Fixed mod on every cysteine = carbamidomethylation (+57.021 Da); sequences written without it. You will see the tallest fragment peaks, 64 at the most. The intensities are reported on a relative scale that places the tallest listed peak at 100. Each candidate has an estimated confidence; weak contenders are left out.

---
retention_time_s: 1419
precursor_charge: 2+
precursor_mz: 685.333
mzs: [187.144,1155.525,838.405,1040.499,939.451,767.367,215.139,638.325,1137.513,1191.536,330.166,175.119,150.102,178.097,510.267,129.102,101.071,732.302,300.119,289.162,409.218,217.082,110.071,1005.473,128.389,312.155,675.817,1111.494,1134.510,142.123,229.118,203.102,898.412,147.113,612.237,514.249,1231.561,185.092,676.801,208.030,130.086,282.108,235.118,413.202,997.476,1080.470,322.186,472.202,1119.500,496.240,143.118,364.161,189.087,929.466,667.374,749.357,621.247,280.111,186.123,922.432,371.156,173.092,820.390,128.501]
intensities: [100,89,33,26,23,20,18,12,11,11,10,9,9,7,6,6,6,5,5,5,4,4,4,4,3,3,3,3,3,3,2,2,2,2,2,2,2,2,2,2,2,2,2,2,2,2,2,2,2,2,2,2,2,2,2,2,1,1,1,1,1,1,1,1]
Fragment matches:
m/z 175.119: y1
m/z 322.186: y2
m/z 409.218: y3
m/z 510.267: y4
m/z 638.325: y5
m/z 767.367: y6
m/z 838.405: y7
m/z 939.451: y8
m/z 1040.499: y9
m/z 1155.525: y10
m/z 215.139: b2
m/z 330.166: b3
m/z 749.357: y6-H2O
m/z 820.390: y7-H2O
m/z 922.432: y8-NH3
m/z 1137.513: y10-H2O
m/z 312.155: b3-H2O
m/z 413.202: b4-H2O
m/z 514.249: b5-H2O
m/z 187.144: a2
m/z 173.092: TA internal
m/z 185.092: TT-H2O internal
m/z 189.087: TS internal
m/z 203.102: TT internal
m/z 217.082: DT internal
m/z 229.118: ID internal
m/z 101.071: imm(Q)
Ranked matches:
1. TIDTTAEQTSFR (99%)
Modified residues: none; Elemental formula: C57H92N16O23; Cleavages seen: 10 of 11; Source protein: Titin (TTN, Q8WZ42); Residues: 13971-13982; Organism: Homo sapiens; Measured neutral mass: 1368.651 Da; Residues the ladder does not order: T1-I2

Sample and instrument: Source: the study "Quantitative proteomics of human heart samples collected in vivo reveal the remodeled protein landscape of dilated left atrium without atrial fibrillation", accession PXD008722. The material is from Homo sapiens. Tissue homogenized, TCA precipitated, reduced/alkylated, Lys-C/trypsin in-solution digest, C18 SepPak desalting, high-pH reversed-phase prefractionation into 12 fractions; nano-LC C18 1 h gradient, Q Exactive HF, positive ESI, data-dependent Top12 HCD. Sample conditions: material: right atrium biopsy; clinical group: mitral valve regurgitation; fraction: 5. The proteins were cleaved with trypsin. Method used for fragmentation: HCD.